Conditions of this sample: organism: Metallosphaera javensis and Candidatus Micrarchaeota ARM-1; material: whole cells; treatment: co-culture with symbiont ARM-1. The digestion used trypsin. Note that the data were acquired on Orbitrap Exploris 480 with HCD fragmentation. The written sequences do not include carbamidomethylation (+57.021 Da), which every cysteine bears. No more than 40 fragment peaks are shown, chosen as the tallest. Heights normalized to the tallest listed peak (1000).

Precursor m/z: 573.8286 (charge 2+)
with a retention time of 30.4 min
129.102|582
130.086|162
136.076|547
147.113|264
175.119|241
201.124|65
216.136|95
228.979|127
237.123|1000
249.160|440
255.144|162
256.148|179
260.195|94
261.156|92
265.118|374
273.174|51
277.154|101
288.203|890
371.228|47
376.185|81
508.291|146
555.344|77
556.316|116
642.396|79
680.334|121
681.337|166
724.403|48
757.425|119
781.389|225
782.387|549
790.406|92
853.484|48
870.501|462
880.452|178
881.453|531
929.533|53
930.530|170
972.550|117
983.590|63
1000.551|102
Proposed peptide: YILDREPIK (almost certain)
Share of listed intensity explained: 36% | Cleavages seen: 7 of 8 | Residues whose order the peaks leave open: R5-E6
Peak labels:
129.102 y1-18
130.086 y1-17
136.076 imm Y
147.113 y1
249.160 a2
260.195 y2
277.154 b2
642.396 y5
757.425 y6
790.406 b6
853.484 y7-17
870.501 y7
972.550 a8
983.590 y8
1000.551 b8
Probably mixed in: TYVTGDVYAR [z=2] - y1 175.119, b2 265.118, y4 508.291, y6 680.334, y7 781.389, y8 880.452